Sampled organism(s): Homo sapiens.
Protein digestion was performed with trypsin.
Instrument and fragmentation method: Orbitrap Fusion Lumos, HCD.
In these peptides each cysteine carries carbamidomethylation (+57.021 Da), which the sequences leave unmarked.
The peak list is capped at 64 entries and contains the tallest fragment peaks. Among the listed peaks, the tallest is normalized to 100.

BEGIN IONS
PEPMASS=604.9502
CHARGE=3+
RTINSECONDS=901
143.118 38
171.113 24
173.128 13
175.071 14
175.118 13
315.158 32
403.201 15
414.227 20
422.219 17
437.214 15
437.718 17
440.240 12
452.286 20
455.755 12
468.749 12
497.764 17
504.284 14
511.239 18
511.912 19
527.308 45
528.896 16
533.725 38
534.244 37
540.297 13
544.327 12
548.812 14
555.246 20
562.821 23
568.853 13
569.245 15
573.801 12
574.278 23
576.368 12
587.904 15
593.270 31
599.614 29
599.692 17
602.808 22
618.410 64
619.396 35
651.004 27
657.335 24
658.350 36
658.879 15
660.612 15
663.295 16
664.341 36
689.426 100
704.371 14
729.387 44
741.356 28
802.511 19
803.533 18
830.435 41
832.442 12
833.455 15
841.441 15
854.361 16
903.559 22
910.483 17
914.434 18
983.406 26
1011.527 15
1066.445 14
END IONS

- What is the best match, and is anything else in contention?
  SSEHINEGETAMLVCK(+8.01), probability 0.99

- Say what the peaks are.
  175.071 (b2); 315.158 (y2); 414.227 (y3); 527.308 (y4); 533.725 (b10-H2O++); 569.245 (b11-H2O++); 658.350 (y5); 729.387 (y6); 830.435 (y7); 854.361 (b8); 983.406 (b9); 1066.445 (b10-H2O)

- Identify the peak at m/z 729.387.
  That peak, m/z 729.387, is y6: the last 6 residues (AMLVCK), charge 1+.

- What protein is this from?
  Basigin (BSG, P35613), residues 228 to 243.